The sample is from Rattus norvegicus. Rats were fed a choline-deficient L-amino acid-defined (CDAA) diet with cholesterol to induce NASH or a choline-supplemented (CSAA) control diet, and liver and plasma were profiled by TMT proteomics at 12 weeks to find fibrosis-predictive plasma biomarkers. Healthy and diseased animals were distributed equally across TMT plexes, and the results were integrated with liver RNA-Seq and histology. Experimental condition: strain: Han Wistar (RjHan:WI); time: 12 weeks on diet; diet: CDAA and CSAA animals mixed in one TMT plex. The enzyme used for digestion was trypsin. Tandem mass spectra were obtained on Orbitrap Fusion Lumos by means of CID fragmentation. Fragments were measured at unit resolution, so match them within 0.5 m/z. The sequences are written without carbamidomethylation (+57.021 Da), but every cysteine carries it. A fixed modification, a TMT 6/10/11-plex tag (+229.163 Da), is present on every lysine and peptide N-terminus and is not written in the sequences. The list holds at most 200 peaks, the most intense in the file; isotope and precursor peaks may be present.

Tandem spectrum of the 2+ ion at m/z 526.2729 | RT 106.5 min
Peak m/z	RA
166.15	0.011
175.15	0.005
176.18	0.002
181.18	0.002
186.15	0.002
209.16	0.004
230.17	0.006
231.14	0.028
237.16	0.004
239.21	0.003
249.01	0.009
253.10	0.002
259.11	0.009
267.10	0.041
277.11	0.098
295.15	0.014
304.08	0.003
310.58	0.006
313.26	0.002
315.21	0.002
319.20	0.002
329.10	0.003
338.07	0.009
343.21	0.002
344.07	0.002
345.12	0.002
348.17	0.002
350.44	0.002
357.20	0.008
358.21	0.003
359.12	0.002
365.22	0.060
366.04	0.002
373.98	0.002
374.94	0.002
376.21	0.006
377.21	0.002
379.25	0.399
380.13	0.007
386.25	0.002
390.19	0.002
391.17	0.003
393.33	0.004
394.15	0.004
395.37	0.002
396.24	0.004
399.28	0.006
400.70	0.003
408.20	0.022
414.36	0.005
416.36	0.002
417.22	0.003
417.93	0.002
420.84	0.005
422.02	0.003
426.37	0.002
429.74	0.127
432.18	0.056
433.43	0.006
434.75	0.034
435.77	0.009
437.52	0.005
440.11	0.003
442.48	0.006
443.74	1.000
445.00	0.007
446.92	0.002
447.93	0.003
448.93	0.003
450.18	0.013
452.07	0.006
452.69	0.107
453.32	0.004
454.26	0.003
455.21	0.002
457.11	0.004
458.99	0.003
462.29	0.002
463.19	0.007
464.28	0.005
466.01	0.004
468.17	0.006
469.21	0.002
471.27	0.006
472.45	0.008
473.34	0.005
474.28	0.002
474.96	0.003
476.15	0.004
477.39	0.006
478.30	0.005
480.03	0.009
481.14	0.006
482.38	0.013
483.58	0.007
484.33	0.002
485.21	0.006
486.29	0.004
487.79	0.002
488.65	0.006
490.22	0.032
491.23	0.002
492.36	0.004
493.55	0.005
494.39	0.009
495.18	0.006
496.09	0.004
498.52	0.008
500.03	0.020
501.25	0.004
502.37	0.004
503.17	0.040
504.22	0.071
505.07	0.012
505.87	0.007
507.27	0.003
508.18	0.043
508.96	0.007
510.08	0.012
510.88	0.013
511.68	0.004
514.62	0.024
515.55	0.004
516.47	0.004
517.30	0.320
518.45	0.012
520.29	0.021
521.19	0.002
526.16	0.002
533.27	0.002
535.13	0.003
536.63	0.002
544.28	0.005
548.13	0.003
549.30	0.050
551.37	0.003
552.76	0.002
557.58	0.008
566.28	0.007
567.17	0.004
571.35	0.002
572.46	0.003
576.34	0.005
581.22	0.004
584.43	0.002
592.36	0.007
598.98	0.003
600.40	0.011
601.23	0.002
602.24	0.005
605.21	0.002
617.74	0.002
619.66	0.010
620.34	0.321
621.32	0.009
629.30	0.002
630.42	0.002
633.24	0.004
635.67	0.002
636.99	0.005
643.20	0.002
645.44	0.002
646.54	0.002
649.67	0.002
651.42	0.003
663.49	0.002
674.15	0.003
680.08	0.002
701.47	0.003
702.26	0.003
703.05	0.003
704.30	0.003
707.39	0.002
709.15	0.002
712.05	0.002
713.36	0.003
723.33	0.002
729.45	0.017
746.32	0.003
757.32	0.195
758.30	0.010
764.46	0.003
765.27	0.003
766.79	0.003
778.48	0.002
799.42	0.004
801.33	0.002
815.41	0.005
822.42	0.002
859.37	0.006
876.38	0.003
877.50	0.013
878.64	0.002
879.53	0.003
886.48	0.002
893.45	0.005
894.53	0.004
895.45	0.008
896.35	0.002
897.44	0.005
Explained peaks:
y4	503.17
b3 +GYV	549.30
b4 +A	620.34
b5 +H	757.32
b5^2	379.25
b6^2 +E	443.74
y2-18	277.11
precursor-18^2	517.30
b4 M+1	621.32
b5 M+1	758.30
Suggested sequence: GYVAHEF
How sure: 99%
Molecular formula: C47[13C]4H71N10[15N]O13; Precursor mass error: -2.4 ppm; Intensity explained: 63%; Bond coverage: 4 of 6; Neutral mass: 1050.531 Da; Termini: one end was not made by the enzyme; Order not shown by the fragments: G1-V3